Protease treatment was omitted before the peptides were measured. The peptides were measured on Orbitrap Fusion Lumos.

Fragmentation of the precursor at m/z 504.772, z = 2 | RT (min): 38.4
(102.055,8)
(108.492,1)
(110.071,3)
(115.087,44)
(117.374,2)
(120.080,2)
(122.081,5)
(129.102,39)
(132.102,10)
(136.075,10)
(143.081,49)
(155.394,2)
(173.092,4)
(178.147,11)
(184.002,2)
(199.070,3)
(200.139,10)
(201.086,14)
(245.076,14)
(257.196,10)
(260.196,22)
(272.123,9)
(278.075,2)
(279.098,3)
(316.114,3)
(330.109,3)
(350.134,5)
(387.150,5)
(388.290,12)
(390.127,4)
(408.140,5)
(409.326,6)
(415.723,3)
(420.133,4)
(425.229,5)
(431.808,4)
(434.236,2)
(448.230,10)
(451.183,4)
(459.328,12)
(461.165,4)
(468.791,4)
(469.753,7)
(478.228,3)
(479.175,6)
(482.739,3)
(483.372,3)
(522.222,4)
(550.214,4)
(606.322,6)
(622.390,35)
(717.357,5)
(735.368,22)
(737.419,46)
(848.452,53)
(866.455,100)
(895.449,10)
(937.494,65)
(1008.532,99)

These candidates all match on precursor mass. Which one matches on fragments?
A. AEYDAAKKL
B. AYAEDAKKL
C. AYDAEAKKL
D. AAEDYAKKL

Choice D, AAEDYAKKL. Matches among the b and y ions: 8 for A, 6 for B, 7 for C and 12 for D.

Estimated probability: 0.99
Ions assigned: y1 (132.102) | y2 (260.196) | y3 (388.290) | y4 (459.328) | y5 (622.390) | y6 (737.419) | y7 (866.455) | y8 (937.494) | b2 (143.081) | b3 (272.123) | b4 (387.150) | b5 (550.214) | y7-H2O (848.452) | a2 (115.087) | a5 (522.222) | p (1008.532) | int. AE-CO (173.092) | int. AK (200.139) | int. AE (201.086) | int. ED (245.076) | int. KK (257.196) | int. DY (279.098) | int. AED (316.114) | int. DYA (350.134) | int. EDY-H2O (390.127) | int. EDY (408.140) | int. DYAK (478.228) | int. AEDY (479.175) | Imm-E (102.055) | Imm-Y (136.075)